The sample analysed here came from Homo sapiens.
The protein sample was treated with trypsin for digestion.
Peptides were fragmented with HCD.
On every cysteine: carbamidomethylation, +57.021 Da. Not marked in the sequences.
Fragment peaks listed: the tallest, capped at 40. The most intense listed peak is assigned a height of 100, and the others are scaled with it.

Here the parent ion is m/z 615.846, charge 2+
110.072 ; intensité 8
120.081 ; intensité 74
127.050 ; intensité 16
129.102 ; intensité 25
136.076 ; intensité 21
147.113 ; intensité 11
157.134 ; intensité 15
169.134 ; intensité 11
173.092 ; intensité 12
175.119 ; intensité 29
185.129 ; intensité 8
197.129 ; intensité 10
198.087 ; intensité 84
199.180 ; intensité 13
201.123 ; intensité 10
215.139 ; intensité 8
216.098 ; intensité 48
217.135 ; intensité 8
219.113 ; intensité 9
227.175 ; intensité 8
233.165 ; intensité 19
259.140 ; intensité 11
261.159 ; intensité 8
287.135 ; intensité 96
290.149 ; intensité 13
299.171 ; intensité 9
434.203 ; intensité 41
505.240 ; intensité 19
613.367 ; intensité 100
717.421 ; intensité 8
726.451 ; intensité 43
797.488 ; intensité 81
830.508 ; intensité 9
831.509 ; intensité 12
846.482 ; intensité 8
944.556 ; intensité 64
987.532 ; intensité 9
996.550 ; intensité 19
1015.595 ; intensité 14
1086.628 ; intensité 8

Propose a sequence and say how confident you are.
(+43.01)-TAAFALPVLER (0.99)

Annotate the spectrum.
y5 613.367, b3 287.135, b2-H2O 198.087, y7 797.488, immonium F 120.081, y8 944.556, b2 216.098, y6 726.451, b4 434.203, y1 175.119, b5 505.240, AL-CO internal 157.134, y9 1015.595, AAF internal 290.149, a3 259.140, PV-CO internal 169.134, PV internal 197.129, AF internal 219.113, AL internal 185.129, y10 1086.628